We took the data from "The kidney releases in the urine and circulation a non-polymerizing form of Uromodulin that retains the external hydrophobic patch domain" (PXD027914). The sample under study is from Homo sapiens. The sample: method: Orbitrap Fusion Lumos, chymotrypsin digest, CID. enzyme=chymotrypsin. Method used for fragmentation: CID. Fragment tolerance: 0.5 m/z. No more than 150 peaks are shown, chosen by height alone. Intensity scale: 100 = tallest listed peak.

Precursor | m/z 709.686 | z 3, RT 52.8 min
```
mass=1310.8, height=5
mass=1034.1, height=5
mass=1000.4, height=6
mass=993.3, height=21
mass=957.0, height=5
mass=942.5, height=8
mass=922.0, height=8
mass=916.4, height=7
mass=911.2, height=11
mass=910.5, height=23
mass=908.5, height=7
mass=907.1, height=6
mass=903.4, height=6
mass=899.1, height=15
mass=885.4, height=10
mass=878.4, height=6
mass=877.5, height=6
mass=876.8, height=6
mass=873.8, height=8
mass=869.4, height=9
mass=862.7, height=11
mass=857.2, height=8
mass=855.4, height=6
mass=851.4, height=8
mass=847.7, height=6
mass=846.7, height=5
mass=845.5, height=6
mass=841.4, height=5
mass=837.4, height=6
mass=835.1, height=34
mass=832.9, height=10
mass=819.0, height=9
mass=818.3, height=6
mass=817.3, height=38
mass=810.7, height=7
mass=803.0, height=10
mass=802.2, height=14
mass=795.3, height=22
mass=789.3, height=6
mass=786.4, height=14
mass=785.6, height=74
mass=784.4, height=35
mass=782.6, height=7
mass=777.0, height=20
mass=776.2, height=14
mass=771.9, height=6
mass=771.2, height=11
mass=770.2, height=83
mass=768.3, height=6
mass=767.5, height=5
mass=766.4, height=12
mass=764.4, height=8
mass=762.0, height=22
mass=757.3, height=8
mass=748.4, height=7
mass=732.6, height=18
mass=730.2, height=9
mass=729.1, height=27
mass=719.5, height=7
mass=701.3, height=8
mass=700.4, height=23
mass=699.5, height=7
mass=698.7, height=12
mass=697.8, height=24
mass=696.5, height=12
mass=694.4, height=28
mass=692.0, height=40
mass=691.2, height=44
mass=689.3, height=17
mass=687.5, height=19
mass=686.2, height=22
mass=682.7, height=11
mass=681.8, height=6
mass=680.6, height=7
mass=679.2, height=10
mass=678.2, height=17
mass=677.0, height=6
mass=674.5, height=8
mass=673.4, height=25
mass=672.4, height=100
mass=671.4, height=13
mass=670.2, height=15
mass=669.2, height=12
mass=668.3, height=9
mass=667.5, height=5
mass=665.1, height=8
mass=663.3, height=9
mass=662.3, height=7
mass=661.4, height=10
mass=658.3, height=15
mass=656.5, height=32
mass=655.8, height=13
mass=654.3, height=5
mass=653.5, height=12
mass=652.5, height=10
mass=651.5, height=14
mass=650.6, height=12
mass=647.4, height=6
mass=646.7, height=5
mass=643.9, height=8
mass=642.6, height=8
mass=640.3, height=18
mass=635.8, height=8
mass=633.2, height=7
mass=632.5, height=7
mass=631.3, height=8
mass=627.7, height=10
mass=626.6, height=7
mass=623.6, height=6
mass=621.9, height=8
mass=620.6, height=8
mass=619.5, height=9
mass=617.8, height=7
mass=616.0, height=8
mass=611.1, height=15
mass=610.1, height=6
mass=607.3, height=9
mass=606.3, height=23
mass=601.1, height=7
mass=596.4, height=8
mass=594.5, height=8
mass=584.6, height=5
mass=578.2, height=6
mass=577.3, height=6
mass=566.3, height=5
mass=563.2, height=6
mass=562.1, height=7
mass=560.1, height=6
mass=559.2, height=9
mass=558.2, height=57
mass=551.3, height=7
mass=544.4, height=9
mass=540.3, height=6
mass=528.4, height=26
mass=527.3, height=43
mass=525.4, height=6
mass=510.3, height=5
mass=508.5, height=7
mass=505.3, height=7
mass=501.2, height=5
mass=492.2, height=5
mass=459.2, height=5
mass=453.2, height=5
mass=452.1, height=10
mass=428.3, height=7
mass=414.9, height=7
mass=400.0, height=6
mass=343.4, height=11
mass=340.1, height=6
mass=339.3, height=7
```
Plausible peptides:
1. AATSQVLLPSKDVMQGTDEH: 0.99
Calculated monoisotopic mass: 2126.0314 Da | Matched intensity: 27% | Bonds covered: 12 of 19 | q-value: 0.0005 | Order not fixed by the main ion series: V6-L7, P9-D12, Q15-G16, E19-H20
Fragment assignments:
- y3, 400.0
- y4, 501.2
- y6, 686.2
- y7, 817.3
- y8, 916.4
- y12^2, 672.4
- y13^2, 729.1
- y15^2, 835.1
- y16^2, 899.1
- y17^2, 942.5
- y18^2, 993.3
- b5, 459.2
- b8, 784.4
- b12^2, 606.3
- b13, 1310.8
- b13^2, 655.8
- b18^2, 922.0
- y6-NH3, 669.2
- b8-H2O, 766.4
- y5 or b6, 558.2
- y14^2 or b15^2, 785.6
- y7 13C, 818.3